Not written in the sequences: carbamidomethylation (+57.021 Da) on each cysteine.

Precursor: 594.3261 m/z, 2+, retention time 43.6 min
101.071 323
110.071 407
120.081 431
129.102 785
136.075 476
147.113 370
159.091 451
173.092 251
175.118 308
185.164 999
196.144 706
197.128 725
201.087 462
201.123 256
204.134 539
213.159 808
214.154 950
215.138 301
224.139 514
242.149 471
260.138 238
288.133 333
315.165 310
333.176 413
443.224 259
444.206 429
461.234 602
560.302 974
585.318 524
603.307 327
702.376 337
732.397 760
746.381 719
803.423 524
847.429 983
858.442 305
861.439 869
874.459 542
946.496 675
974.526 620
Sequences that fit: {"QLVTWVQEGK": "near certain"}
Molecular formula: C54H86N14O16
Monoisotopic mass: 1186.6346 Da
Matched intensity: 61%
Cleavages seen: 8 of 9
Observed mass: 1186.638 Da
What each peak is: 185.164 (int. LV-CO) | 847.429 (y7) | 560.302 (y5) | 214.154 (a2) | 213.159 (int. LV) | 129.102 (y1-H2O) | 746.381 (y6) | 946.496 (y8) | 461.234 (y4) | 204.134 (y2) | 585.318 (parent-H2O²⁺) | 224.139 (b2-H2O) | 242.149 (b2) | 159.091 (immonium W) | 444.206 (y4-NH3) | 333.176 (y3) | 147.113 (y1) | 288.133 (int. TW) | 101.071 (a1) | 315.165 (y3-H2O) | 443.224 (y4-H2O) | 201.123 (int. VT) | 260.138 (int. TW-CO)
Probable co-eluting peptide: EAIATVEELGR, charge 2, m/z 594.32; its peaks: 175.118 (y1) | 201.087 (b2) | 603.307 (y5) | 702.376 (y6) | 803.423 (y7) | 874.459 (y8)

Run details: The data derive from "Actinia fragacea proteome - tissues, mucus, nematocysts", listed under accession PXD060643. Sample: Actinia fragacea. Experimental condition: material: nematocysts; extract: SDT buffer protein extract, trypsin digest. Digest: trypsin. Instrument = Q Exactive HF.